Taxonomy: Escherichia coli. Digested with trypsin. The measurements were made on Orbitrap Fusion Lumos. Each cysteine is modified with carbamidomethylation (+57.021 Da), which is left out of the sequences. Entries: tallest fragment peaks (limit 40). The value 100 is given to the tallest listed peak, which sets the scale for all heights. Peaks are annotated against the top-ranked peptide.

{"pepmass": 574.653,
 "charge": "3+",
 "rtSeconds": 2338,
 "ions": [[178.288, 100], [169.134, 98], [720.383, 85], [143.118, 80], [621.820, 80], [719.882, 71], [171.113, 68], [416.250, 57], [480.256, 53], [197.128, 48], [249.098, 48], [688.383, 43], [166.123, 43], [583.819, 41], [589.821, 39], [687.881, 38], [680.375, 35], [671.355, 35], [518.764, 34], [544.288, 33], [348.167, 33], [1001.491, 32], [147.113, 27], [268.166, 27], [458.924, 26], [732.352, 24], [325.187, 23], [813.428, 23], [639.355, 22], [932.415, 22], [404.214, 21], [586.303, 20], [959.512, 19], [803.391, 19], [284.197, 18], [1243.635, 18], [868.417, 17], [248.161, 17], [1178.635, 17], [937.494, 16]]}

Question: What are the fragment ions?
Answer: a2 (143.12); y1 (147.11); b2 (171.11); y2 (248.16); internal PVA (268.17); b3 (284.20); internal PVAG (325.19); y4 (416.25); y14+++ (480.26); y11++ (586.30); y12-CH4SO++ (589.82); y12++ (621.82); y13-CH4SO++ (639.36); y13++ (671.36); y14-CH4SO++ (687.88); y14-CH4SO++ isotope (688.38); y14++ (719.88); y14++ isotope (720.38); y7 (813.43); y9-CH4SO (937.49); y9 (1001.49); y12-CH4SO (1178.64)

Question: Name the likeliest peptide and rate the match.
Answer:
  AVIPVAGLGMHM(+15.99)LPATK: strong, 95%